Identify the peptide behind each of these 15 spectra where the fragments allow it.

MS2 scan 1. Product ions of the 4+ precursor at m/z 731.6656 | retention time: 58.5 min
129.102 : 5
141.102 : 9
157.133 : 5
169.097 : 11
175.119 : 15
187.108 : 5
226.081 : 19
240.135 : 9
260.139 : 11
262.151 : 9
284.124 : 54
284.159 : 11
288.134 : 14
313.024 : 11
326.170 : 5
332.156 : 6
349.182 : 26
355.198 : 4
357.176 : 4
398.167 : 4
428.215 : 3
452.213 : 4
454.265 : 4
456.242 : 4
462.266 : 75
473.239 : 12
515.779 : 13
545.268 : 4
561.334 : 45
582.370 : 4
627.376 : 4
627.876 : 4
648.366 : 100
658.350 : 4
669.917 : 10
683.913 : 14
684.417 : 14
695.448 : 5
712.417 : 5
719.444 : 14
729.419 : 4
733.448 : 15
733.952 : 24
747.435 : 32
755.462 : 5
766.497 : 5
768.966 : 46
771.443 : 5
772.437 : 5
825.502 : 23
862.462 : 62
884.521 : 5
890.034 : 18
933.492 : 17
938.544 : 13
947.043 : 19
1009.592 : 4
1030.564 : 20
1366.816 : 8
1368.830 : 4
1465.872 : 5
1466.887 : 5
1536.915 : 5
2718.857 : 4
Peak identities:
int. PA-CO 141.102
int. PA 169.097
y1 175.119
int. VS 187.108
a2 260.139
y2 262.151
int. PAD 284.124
b2 288.134
y3-NH3 332.156
y3 349.182
int. IEN 357.176
int. NPAD 398.167
int. AIEN 428.215
y4 462.266
y10++ 515.779
b4 545.268
y5 561.334
b11++ 627.376
b11++ M+1 627.876
y6 648.366
b5 658.350
b12++ 683.913
b12++ M+1 684.417
y7-H2O 729.419
b13++ 733.448
b13++ M+1 733.952
y7 747.435
b14++ 768.966
b6 771.443
b15++ 825.502
y8 862.462
b7 884.521
b16++ 890.034
y9 933.492
b8-NH3 938.544
b17++ 947.043
b12 1366.816
b13 1465.872
b13 M+1 1466.887
b14 1536.915
Candidate: TWEKLLLAARAIVAIENPADVSVISSR picked at isotope +1 - 90%

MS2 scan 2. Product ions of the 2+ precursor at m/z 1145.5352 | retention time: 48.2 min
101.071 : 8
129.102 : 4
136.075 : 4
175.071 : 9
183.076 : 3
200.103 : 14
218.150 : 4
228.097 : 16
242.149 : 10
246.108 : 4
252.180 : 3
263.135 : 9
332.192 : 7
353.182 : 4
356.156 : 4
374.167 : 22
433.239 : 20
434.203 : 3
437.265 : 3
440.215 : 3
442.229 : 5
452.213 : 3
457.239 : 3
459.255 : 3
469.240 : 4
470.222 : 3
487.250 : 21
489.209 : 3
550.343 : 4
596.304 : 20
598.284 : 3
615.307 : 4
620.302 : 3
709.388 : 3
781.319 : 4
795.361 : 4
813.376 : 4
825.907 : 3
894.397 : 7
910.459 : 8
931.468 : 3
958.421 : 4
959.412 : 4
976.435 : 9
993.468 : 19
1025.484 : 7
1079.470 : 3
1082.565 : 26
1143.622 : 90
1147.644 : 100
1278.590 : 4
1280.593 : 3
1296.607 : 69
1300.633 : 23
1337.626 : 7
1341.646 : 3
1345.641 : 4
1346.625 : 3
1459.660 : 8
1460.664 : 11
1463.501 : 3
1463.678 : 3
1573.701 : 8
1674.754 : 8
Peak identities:
imm(Q) 101.071
y1-H2O 129.102
imm(Y) 136.075
b2 175.071
int. AQ 200.103
y2 218.150
b3-H2O 228.097
int. QL 242.149
b3 246.108
y3 332.192
b4-H2O 356.156
b4 374.167
y4 433.239
int. LQTN 457.239
a5 459.255
b5-H2O 469.240
b5-NH3 470.222
b5 487.250
y5 596.304
b6-NH3 598.284
b6 615.307
y6 709.388
b8-NH3 813.376
y8 910.459
b9-NH3 976.435
b9 993.468
y9 1025.484
y12-H2O 1278.590
y12 1296.607
y13 1459.660
y13 M+1 1460.664
y14 1573.701
y15 1674.754
Candidate: SSAQLQTNYPSSDNSLYTNAK picked at isotope +1 - 90%

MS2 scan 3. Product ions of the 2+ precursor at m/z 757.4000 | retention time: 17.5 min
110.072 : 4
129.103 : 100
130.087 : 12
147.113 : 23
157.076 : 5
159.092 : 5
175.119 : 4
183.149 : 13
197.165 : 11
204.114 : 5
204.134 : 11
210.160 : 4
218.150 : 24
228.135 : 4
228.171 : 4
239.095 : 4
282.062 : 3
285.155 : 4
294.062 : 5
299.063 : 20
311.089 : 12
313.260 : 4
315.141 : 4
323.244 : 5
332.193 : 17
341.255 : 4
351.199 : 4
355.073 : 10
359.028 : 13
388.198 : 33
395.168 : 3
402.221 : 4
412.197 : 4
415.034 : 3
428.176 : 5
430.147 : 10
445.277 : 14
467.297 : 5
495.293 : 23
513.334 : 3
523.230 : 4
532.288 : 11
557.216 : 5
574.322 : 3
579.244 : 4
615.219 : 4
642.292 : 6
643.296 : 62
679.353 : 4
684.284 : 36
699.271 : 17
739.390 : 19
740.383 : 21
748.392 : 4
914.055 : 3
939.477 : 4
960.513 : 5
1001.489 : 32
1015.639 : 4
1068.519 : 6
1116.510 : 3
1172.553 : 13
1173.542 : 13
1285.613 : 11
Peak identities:
y1-H2O 129.103
y1-NH3 130.087
y1 147.113
b2-H2O 210.160
y2 218.150
b2 228.171
int. LGN 285.155
a3 313.260
b3-H2O 323.244
y3 332.193
b3 341.255
int. PSNE 428.176
y4 445.277
b5-NH3 495.293
int. PSNEE 557.216
y5 574.322
p-NH3++ 748.392
y9 1001.489
y11 1172.553
Candidate: KVLGNPSNEELNAK picked at isotope +1 - 65% or KVLGN(deam)PSNEELNAK - 25%

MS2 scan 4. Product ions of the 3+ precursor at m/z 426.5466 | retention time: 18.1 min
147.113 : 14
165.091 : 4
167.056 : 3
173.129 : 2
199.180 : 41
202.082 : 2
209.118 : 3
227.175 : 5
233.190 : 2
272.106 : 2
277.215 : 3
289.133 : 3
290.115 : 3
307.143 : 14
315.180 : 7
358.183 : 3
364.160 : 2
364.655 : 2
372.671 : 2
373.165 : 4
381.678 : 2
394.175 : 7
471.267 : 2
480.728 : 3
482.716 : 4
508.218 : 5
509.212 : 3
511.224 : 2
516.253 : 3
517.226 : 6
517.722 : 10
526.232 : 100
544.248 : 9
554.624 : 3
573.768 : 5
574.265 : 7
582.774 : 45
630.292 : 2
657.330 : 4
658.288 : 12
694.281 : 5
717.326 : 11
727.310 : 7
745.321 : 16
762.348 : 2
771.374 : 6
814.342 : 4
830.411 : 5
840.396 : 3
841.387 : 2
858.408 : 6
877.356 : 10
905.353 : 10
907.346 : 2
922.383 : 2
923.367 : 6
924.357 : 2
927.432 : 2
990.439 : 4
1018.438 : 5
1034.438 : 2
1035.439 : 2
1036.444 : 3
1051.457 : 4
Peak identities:
y1 147.113
a2 199.180
int. SN 202.082
b2 227.175
y2-H2O 289.133
y2-NH3 290.115
y2 307.143
int. SNR 358.183
y3 394.175
int. ISNR 471.267
y8++ 482.716
y4 508.218
y9-H2O++ 517.226
y9-NH3++ 517.722
y9++ 526.232
y10-H2O++ 573.768
y10-NH3++ 574.265
y10++ 582.774
y6 694.281
y9-NH3 1034.438
y9-NH3 M+1 1035.439
y9 1051.457
Candidate: IISNRGENSC(cam)K - 99%

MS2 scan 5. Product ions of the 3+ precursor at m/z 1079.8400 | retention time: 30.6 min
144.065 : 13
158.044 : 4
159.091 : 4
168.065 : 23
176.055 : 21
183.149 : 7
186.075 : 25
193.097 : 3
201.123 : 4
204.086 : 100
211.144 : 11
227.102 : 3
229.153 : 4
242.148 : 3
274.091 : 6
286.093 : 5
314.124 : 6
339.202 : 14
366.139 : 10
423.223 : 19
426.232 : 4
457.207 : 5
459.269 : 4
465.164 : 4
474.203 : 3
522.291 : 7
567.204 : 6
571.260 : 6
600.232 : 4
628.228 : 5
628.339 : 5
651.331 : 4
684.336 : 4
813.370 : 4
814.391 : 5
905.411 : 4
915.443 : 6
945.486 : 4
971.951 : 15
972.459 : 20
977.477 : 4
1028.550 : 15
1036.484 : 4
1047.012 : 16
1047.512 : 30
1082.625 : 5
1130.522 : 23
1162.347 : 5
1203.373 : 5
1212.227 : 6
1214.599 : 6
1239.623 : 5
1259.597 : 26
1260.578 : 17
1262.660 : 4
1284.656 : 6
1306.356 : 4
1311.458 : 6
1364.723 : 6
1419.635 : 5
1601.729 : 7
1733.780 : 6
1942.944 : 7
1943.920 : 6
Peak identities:
a2 193.097
int. PLQ 339.202
y3 423.223
int. LQSP 426.232
int. PLMD 457.207
b4 465.164
int. LMDN 474.203
y4 522.291
a5 600.232
b5 628.228
y5 651.331
int. PLMDNL 684.336
y6 814.391
y7 915.443
y16++ 971.951
y16++ M+1 972.459
y9 1130.522
y10 1259.597
y13 1601.729
b15-NH3 1733.780
y16 1942.944
Candidate: GYEDYLQSPLQPLMDNLESQTYEVFEK picked at isotope +1 - 85%

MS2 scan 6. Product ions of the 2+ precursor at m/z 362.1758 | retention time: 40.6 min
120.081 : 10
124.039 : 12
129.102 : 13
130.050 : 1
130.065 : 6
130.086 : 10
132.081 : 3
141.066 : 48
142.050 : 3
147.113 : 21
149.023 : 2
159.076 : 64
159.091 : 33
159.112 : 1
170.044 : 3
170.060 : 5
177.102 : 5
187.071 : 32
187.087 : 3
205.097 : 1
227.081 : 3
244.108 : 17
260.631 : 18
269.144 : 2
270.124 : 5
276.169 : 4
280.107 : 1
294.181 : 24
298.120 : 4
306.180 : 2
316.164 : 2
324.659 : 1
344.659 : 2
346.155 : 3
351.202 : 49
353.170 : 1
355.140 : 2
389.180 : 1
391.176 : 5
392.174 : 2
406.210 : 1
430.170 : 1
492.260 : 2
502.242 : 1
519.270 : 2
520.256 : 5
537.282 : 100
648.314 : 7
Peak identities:
imm(F) 120.081
y1-H2O 129.102
y1-NH3 130.086
y1 147.113
a2 159.076
imm(W) 159.091
int. GF-CO 177.102
b2 187.071
int. GF 205.097
int. WG 244.108
y4-NH3++ 260.631
y4++ 269.144
y2-H2O 276.169
y2 294.181
y5-H2O++ 324.659
y3 351.202
p-H2O++ 353.170
b3-H2O 355.140
int. WGF 391.176
b4 430.170
y4-H2O 519.270
y4-NH3 520.256
y4 537.282
y5-H2O 648.314
Candidate: GEWGFK - 95%

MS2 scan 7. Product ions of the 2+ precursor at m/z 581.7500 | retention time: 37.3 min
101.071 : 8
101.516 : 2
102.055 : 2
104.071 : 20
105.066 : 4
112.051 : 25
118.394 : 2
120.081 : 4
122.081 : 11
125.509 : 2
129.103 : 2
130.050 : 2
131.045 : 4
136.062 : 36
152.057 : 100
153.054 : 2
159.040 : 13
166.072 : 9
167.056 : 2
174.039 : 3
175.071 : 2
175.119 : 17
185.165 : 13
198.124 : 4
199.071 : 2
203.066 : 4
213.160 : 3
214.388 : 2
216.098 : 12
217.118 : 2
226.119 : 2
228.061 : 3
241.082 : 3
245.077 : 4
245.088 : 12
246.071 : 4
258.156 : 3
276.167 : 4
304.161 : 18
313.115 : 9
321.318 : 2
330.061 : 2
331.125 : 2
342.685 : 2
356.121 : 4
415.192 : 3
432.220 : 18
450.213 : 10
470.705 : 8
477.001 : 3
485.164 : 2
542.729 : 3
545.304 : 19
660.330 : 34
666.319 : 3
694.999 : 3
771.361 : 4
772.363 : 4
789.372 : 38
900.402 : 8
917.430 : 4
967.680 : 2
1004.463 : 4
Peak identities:
imm(Q) 101.071
imm(E) 102.055
a1 131.045
b1 159.040
y1 175.119
b2-H2O 228.061
b2 246.071
y2 304.161
b3-H2O 356.121
y3-NH3 415.192
y3 432.220
y7-H2O++ 450.213
b4-H2O 485.164
y4 545.304
y5 660.330
y6-H2O 771.361
y6 789.372
y7-NH3 900.402
y7 917.430
y8 1004.463
Candidate: (carb)-DSQEDLQER - 99%

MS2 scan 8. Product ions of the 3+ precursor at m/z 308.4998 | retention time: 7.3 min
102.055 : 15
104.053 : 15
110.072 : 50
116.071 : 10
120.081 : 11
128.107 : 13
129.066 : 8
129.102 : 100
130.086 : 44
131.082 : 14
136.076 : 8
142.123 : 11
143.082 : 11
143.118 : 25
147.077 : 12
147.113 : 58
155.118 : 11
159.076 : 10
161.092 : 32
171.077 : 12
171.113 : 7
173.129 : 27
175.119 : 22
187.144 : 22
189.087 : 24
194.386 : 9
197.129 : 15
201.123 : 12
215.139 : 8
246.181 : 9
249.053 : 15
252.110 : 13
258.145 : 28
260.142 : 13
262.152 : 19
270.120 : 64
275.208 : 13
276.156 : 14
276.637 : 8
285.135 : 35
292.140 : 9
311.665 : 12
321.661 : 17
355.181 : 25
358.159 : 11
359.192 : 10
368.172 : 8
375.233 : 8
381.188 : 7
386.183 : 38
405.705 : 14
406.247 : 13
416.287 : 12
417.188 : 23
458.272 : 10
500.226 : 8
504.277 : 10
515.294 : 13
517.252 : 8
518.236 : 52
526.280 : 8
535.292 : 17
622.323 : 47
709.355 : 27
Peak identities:
imm(E) 102.055
imm(M) 104.053
y1-H2O 129.102
y1-NH3 130.086
y1 147.113
a2 187.144
b2-H2O 197.129
b2 215.139
y2 275.208
y5++ 311.665
y6++ 355.181
y7++ 405.705
y3 406.247
y4 535.292
y5 622.323
y6 709.355
Candidate: LTSSEMKK - 99%

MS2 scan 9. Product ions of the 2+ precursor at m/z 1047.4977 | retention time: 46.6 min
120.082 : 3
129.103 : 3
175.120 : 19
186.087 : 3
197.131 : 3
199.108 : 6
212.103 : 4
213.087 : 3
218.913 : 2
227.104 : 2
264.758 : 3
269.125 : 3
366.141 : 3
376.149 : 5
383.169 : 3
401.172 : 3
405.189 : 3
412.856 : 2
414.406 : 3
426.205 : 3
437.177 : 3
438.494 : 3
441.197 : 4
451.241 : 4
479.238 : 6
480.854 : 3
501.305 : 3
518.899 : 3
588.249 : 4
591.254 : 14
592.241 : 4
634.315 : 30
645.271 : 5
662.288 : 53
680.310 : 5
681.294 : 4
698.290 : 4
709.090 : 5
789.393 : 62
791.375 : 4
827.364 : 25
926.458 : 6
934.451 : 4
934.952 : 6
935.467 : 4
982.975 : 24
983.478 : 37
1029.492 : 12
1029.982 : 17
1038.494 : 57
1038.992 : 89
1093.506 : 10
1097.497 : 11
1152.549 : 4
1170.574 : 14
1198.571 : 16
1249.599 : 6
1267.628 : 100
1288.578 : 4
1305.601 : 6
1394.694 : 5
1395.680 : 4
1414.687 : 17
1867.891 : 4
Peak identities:
imm(F) 120.082
y1 175.120
int. NA 186.087
a2 199.108
int. PN 212.103
b2 227.104
int. PNG 269.125
int. PNGN 383.169
int. PPFH 479.238
b6-H2O 591.254
b6-NH3 592.241
y11++ 634.315
b7-H2O 662.288
b7 680.310
y7 789.393
b8 827.364
y8 926.458
y17++ 934.451
y17++ M+1 934.952
y18++ 982.975
y18++ M+1 983.478
p-H2O++ 1038.494
p-NH3++ 1038.992
y10-H2O 1152.549
y10 1170.574
y11 1267.628
b12-NH3 1288.578
b12 1305.601
y12 1414.687
y17 1867.891
Candidate: EPPNGNAFPPFHPGTMLDR - 90%

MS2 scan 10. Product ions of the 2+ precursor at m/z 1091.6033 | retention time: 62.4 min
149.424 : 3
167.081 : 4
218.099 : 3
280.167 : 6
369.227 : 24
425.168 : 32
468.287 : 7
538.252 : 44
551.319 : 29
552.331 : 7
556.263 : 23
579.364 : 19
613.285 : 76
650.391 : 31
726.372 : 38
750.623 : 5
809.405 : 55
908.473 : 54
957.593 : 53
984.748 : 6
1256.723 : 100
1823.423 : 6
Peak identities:
y3 369.227
b4-H2O 425.168
int. PSLGL 468.287
b5-H2O 538.252
b5 556.263
y5 579.364
b6 613.285
b7 726.372
b8-H2O 809.405
b9-H2O 908.473
y9 957.593
y12 1256.723
Candidate: (ac)-TDPSLGLTVPMAPPLAPLPPR - 90%

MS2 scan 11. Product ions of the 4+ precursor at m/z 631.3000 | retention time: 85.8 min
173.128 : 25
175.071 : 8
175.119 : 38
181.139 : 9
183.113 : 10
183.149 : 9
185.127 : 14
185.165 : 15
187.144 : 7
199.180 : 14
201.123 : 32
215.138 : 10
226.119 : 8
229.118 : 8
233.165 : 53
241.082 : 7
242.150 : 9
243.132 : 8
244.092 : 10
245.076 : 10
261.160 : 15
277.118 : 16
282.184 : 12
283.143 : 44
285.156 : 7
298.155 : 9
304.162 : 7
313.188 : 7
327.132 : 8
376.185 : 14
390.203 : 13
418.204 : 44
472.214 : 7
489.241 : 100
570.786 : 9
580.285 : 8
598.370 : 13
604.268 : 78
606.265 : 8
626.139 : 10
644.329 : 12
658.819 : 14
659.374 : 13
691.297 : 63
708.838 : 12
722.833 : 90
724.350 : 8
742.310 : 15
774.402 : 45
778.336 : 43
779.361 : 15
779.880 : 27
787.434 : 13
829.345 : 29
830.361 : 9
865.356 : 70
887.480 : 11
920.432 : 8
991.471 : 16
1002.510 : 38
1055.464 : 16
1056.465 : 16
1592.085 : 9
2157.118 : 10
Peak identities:
int. SS 175.071
y1 175.119
int. EL-CO 215.138
int. IF-CO 233.165
int. QL 242.150
int. EL 243.132
int. DQ 244.092
int. IF 261.160
int. FE 277.118
a2 283.143
y2 304.162
int. IFE 390.203
y3 418.204
y4-NH3 472.214
y4 489.241
y5 604.268
y6 691.297
b11++ 722.833
y7 778.336
y8 865.356
b8 1055.464
b8 M+1 1056.465
Candidate: FYDQLNHHIFELVSSSDANER picked at isotope +1 - 90%

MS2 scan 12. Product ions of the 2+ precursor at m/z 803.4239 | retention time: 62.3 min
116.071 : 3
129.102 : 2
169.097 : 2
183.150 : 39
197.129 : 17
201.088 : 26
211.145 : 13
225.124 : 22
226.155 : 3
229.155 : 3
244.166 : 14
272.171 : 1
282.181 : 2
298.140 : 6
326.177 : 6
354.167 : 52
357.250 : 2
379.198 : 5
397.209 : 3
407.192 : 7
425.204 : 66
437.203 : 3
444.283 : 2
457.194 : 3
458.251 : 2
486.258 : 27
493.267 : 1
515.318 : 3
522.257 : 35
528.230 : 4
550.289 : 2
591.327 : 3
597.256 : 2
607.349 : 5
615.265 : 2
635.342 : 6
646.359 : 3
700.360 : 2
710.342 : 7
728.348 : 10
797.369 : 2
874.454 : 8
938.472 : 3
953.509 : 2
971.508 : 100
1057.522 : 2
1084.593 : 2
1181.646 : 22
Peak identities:
y1-H2O 129.102
int. AP 169.097
int. PL-CO 183.150
a2 197.129
int. EA 201.088
int. PL 211.145
b2 225.124
y2-H2O 226.155
y2 244.166
int. APL 282.181
int. EAP 298.140
b3 354.167
y3 357.250
a4 397.209
b4-H2O 407.192
b4 425.204
y4 444.283
int. PPMM 457.194
y9++ 486.258
y5 515.318
b5 522.257
int. PPMMA 528.230
y11++ 591.327
a6 607.349
int. PPMMAS 615.265
b6 635.342
y6 646.359
y8 874.454
y9 971.508
y10 1084.593
y11 1181.646
Candidate: (pyro)-QLEAPLPPMMASLPK - 99%

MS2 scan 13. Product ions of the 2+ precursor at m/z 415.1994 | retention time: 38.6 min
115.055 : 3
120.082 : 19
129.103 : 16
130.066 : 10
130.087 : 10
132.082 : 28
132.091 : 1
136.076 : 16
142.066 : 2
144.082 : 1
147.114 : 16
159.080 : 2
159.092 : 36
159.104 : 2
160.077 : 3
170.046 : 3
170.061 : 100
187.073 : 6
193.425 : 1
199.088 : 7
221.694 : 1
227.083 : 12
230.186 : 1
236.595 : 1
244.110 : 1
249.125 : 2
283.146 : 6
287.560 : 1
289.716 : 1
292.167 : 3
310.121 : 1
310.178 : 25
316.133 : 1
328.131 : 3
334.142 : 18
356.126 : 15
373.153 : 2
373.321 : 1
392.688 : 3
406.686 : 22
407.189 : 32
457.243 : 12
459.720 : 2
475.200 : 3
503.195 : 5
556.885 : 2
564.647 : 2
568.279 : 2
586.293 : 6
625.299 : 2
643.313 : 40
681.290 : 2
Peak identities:
imm(F) 120.082
y1-H2O 129.103
y1-NH3 130.087
imm(Y) 136.076
y1 147.114
imm(W) 159.092
int. GQ(deam) 187.073
b2 244.110
y2-H2O 292.167
y2 310.178
int. GQ(deam)F 334.142
b3-NH3 356.126
b3 373.153
p-NH3++ 406.686
y3 457.243
b4-NH3 503.195
y4-H2O 568.279
y4 586.293
y5 643.313
Candidate: WGQ(deam)FYK - 99%

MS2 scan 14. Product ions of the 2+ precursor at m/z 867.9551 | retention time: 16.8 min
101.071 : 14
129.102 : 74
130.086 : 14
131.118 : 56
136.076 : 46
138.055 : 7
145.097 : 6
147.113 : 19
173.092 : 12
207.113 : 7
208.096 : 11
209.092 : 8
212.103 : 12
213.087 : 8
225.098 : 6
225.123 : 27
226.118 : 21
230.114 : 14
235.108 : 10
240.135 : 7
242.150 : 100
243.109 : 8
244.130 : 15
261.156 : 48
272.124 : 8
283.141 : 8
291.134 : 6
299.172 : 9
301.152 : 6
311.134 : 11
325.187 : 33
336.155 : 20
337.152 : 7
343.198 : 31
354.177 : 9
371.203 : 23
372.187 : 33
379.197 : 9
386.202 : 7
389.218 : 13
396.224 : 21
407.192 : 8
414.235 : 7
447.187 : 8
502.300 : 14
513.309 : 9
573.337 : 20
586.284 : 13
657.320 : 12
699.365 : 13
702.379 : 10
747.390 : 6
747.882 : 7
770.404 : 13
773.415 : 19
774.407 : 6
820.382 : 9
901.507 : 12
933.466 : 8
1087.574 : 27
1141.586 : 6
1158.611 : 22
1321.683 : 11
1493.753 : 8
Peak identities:
imm(Q) 101.071
y1-H2O 129.102
y1-NH3 130.086
imm(Y) 136.076
int. TA-CO 145.097
y1 147.113
int. TA 173.092
int. AY-CO 207.113
int. QT-H2O 212.103
b2-NH3 225.123
int. QT 230.114
int. AY 235.108
b2 242.150
int. QN 243.109
y2-NH3 244.130
y2 261.156
int. AEA 272.124
int. QTA-H2O 283.141
int. QTA 301.152
b3-H2O 325.187
int. TAY 336.155
b3 343.198
y3-H2O 371.203
y3-NH3 372.187
int. AGEK 386.202
y3 389.218
b4-H2O 396.224
int. TAYA 407.192
b4 414.235
y4 502.300
y5 573.337
y6 702.379
y14++ 747.390
y7 773.415
y8 901.507
y10 1087.574
y11-NH3 1141.586
y11 1158.611
y12 1321.683
y14 1493.753
Candidate: LQTAYAGEKAEAIQNK - 99%

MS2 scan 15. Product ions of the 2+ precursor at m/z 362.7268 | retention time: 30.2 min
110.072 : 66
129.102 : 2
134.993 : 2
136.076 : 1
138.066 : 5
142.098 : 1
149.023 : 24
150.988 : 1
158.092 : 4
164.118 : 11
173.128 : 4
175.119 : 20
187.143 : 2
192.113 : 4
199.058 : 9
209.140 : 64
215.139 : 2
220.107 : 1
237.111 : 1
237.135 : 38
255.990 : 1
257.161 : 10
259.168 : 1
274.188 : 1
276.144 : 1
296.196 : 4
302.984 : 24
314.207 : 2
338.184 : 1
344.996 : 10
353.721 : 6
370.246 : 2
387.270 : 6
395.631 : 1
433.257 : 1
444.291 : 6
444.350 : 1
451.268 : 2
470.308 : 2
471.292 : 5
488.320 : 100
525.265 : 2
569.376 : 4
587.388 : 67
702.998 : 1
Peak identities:
imm(H) 110.072
y1-NH3 158.092
y1 175.119
int. TL-CO 187.143
a2 209.140
int. TL 215.139
b2 237.135
y2-NH3 257.161
y2 274.188
int. VTL-H2O 296.196
int. VTL 314.207
b3 338.184
p-H2O++ 353.721
y3-NH3 370.246
y3 387.270
b4-H2O 433.257
b4 451.268
y4-H2O 470.308
y4-NH3 471.292
y4 488.320
y5-H2O 569.376
y5 587.388
Candidate: HVTLVR - 99%

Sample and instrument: Species of origin: Homo sapiens. The proteins were cleaved with trypsin. The fragments were produced by HCD.